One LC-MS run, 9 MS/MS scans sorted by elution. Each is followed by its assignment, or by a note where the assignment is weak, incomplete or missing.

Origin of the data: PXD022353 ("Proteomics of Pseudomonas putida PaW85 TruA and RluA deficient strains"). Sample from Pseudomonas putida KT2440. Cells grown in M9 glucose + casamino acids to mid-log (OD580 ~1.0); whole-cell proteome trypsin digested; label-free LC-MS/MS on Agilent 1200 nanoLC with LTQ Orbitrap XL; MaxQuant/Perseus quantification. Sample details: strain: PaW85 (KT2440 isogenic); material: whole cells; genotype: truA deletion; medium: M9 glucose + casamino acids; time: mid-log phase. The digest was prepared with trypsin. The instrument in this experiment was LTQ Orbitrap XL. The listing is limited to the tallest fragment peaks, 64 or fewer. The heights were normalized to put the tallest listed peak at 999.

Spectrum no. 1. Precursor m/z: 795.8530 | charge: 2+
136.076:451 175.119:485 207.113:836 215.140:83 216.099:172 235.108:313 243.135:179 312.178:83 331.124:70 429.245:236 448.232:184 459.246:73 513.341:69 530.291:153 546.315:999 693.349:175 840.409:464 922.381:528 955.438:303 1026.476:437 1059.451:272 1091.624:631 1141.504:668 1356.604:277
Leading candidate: AYSQDADFYAFHR
Certainty: 99%
Next best: none in contention
Theoretical neutral mass: 1589.6899 Da
Cleavages seen: 10 of 12
Measured neutral mass: 1589.691 Da
Assignments: 136.076 is imm Y | 175.119 is y1 | 207.113 is a2 | 216.099 is internal SQ | 235.108 is b2 | 312.178 is y2 | 331.124 is internal SQD | 459.246 is y3 | 530.291 is y4 | 693.349 is y5 | 840.409 is y6 | 955.438 is y7 | 1026.476 is y8 | 1141.504 is y9 | 1356.604 is y11

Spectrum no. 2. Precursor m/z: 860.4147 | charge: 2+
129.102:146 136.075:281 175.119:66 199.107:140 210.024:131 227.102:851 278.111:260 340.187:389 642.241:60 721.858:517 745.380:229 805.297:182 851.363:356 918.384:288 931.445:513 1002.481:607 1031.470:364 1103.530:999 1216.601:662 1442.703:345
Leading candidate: YNPELTAADLQDVDR
Certainty: 99%
Next best: none in contention
Theoretical neutral mass: 1718.8111 Da
Cleavages seen: 6 of 14
Measured neutral mass: 1718.815 Da
Assignments: 136.075 is imm Y | 175.119 is y1 | 199.107 is internal PE-CO | 227.102 is internal PE | 278.111 is b2 | 340.187 is internal PEL | 721.858 is y13++ | 745.380 is y6 | 931.445 is y8 | 1002.481 is y9 | 1103.530 is y10 | 1442.703 is y13

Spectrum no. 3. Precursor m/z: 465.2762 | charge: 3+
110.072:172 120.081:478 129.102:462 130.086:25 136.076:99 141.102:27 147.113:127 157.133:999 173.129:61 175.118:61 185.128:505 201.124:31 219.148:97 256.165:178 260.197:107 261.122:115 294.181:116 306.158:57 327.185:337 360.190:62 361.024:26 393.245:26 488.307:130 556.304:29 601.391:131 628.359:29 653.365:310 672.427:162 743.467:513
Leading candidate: VTEKLGIPYVFK
Certainty: 99%
Next best: none in contention
Theoretical neutral mass: 1392.8017 Da
Cleavages seen: 7 of 11
Measured neutral mass: 1392.807 Da
Assignments: 120.081 is imm F | 129.102 is y1-H2O | 130.086 is y1-NH3 | 136.076 is imm Y | 147.113 is y1 | 173.129 is a2 | 201.124 is b2 | 294.181 is y2 | 327.185 is y5++ | 360.190 is internal PYV | 393.245 is y3 | 556.304 is y4 | 628.359 is b6 | 653.365 is y5
Looks chimeric with: ALAAIIDLK [z=2] - 185.128 is b2 | 256.165 is b3 | 260.197 is y2 | 488.307 is y4 | 601.391 is y5 | 672.427 is y6 | 743.467 is y7

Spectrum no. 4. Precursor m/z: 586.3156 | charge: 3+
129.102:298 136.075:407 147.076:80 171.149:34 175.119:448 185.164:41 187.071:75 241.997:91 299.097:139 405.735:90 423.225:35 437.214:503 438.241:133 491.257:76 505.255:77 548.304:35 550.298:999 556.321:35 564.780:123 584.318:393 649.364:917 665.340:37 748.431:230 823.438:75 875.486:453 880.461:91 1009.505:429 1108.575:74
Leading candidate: YLGHLPAAGEVVIFDR
Certainty: 99%
Next best: none in contention
Theoretical neutral mass: 1755.9308 Da
Cleavages seen: 8 of 15
Measured neutral mass: 1755.925 Da
Assignments: 136.075 is imm Y | 175.119 is y1 | 187.071 is internal GE | 437.214 is y3 | 505.255 is b10++ | 550.298 is y4 | 556.321 is a5 | 584.318 is b5 | 649.364 is y5 | 748.431 is y6 | 823.438 is b8 | 880.461 is b9 | 1009.505 is b10 | 1108.575 is b11

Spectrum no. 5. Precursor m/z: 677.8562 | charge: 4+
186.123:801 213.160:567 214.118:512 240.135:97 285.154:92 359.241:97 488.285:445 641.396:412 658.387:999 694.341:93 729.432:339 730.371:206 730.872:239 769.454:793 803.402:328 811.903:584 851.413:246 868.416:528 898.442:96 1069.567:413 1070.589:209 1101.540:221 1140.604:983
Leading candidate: EKLLSEITTAYTEKEDQAGLEALR
Certainty: 90%
Next best: none in contention
Theoretical neutral mass: 2707.3916 Da
Cleavages seen: 7 of 23
Measured neutral mass: 2707.396 Da
Assignments: 240.135 is b2-H2O | 359.241 is y3 | 488.285 is y4 | 658.387 is y6 | 729.432 is y7 | 730.371 is y13++ | 730.872 is y13++ iso1 | 803.402 is y14-NH3++ | 811.903 is y14++ | 1069.567 is b10-NH3 | 1101.540 is y10

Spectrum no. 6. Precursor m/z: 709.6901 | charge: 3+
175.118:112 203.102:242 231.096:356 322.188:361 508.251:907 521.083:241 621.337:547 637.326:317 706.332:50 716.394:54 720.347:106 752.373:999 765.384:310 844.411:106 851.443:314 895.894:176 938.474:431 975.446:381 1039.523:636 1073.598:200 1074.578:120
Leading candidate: GVEKQNSTMITSVMLGEFR
Certainty: 50%
Next best: GVEKQNSTMLTSVMLGEFR, probability 50%
The sequence fits with Ile and with Leu.
Measured neutral mass: 2126.048 Da
Assignments (top candidate): 175.118 is y1 | 322.188 is y2 | 508.251 is y4 | 621.337 is y5 | 752.373 is y6 | 844.411 is b8 | 851.443 is y7 | 938.474 is y8 | 975.446 is b9 | 1039.523 is y9

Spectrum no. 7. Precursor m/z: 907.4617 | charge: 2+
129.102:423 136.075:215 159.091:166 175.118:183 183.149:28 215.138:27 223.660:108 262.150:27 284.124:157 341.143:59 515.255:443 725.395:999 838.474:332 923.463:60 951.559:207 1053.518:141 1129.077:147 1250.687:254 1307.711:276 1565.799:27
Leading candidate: FTEEGPMALLPLPENR
Certainty: 99%
Next best: none in contention
Theoretical neutral mass: 1812.9080 Da
Cleavages seen: 8 of 15
Measured neutral mass: 1812.909 Da
Assignments: 175.118 is y1 | 284.124 is internal EGP | 341.143 is internal PEN | 515.255 is y4 | 725.395 is y6 | 838.474 is y7 | 951.559 is y8 | 1250.687 is y11 | 1307.711 is y12 | 1565.799 is y14

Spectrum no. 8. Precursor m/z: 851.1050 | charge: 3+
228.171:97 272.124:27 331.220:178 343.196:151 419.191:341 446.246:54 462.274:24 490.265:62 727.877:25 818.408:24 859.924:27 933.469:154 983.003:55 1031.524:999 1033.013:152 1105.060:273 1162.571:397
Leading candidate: VKDFPVFYTPYIYFPIDDRR
Certainty: 90%
Next best: none in contention
Theoretical neutral mass: 2550.2947 Da
Cleavages seen: 9 of 19
Measured neutral mass: 2550.293 Da
Assignments: 228.171 is b2 | 331.220 is y2 | 343.196 is b3 | 446.246 is y3 | 462.274 is a4 | 490.265 is b4 | 727.877 is y11++ | 859.924 is y13++ | 933.469 is y14++ | 983.003 is y15++ | 1031.524 is y16++ | 1105.060 is y17++ | 1162.571 is y18++

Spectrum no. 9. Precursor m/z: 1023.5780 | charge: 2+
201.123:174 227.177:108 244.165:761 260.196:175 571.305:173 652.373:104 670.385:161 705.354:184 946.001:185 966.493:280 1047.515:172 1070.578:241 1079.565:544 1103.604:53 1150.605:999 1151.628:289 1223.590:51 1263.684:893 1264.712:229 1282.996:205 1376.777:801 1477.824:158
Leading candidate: LLDQTVLLALSNDFKDLK
Certainty: 90%
Next best: none in contention
Theoretical neutral mass: 2045.1409 Da
Cleavages seen: 8 of 17
Measured neutral mass: 2045.141 Da
Assignments: 201.123 is internal TV | 227.177 is b2 | 260.196 is y2 | 571.305 is b5 | 652.373 is b6-H2O | 670.385 is b6 | 966.493 is y8 | 1079.565 is y9 | 1150.605 is y10 | 1263.684 is y11 | 1264.712 is b12-NH3 | 1376.777 is y12